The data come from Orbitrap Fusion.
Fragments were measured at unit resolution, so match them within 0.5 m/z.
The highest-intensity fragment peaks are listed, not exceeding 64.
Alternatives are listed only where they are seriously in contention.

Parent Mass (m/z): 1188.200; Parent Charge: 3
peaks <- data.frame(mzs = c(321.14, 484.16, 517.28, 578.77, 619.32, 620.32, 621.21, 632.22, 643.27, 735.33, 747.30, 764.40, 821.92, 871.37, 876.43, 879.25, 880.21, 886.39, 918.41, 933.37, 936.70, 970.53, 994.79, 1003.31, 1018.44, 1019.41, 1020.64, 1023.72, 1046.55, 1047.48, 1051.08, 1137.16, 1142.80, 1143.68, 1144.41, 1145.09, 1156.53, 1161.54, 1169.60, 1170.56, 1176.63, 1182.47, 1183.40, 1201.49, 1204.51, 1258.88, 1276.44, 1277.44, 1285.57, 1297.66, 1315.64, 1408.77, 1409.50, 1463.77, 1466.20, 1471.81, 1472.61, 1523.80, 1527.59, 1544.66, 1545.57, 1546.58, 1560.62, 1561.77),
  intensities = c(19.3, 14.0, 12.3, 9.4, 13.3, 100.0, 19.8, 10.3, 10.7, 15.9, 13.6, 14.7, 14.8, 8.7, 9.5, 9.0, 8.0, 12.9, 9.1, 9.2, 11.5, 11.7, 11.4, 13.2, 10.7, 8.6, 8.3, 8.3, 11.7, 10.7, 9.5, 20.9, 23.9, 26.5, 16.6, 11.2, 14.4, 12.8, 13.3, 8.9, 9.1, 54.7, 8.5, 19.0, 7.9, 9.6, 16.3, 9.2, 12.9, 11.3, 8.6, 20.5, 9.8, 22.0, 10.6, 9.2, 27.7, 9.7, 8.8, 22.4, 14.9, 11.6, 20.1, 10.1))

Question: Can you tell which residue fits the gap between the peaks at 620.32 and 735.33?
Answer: The gap is 115.01, which matches aspartate (D), residue mass 115.03.

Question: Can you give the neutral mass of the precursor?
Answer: Applying (m/z − 1.00728) × 3 yields 3561.578 Da.

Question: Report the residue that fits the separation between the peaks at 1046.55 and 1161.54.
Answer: The interval measures 114.99 and matches aspartate (D), residue mass 115.03.

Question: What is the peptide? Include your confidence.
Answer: K(+8.01)K(+8.01)EDDDGEIDDGEIDDDDLEEGEVK(+8.01)DPSDR(+10.01)K(+8.01)
Assignment confidence: very strong

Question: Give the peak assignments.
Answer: {"321.14": "y2", "517.28": "b4", "578.77": "y10++", "620.32": "y5", "621.21": "y5 isotope", "632.22": "b5", "643.27": "y11++", "735.33": "y6", "747.30": "b6", "764.40": "y13++", "821.92": "y14++ or b22+++", "871.37": "y7", "879.25": "y15++", "933.37": "b8", "970.53": "y8", "1018.44": "b18++ or a9", "1046.55": "b9", "1051.08": "y18++", "1144.41": "b10-NH3 or y20++", "1156.53": "y10", "1161.54": "b10", "1182.47": "prec-H2O+++", "1201.49": "y21++", "1258.88": "y22++", "1276.44": "b11", "1277.44": "b11 isotope", "1285.57": "y11", "1315.64": "y23++", "1408.77": "y25++", "1466.20": "y26++", "1472.61": "b26++", "1523.80": "y27++", "1527.59": "y13"}

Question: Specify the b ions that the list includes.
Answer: b4, b5, b6, b8, b9, b10, b11 and b26.

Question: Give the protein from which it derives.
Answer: Zinc finger CCCH domain-containing protein 18 (ZC3H18, Q86VM9), residues 187 to 217.

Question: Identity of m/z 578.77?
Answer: Peak at m/z 578.77, assigned y10++: the last 10 residues (GEVKDPSDRK), charge 2+.